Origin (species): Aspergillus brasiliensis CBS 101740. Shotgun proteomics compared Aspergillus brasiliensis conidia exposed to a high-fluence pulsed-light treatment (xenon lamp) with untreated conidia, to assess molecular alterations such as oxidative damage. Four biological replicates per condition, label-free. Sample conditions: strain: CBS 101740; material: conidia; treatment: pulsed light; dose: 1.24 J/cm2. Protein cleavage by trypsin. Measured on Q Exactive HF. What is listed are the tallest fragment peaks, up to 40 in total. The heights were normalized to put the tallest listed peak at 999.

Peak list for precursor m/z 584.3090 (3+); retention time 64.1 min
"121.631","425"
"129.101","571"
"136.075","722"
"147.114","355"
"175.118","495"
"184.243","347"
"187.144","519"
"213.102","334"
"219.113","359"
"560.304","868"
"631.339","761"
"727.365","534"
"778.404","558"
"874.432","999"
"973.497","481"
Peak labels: 147.114: y1 +K | 560.304: y6 | 631.339: y7 +A | 778.404: y8 +F | 727.365: b7 | 874.432: b8 +F | 973.497: b9 +V | 129.101: y1-H2O | 219.113: int(AF)
Call: LDGRVDAFVFAGGIGEK (0.90)
Modified residues: none
Theoretical neutral mass: 1749.9050 Da
Precursor mass error: +0.1 ppm
Intensity explained: 66%
Backbone bonds with an ion: 6 of 16
Taxon: Aspergillus brasiliensis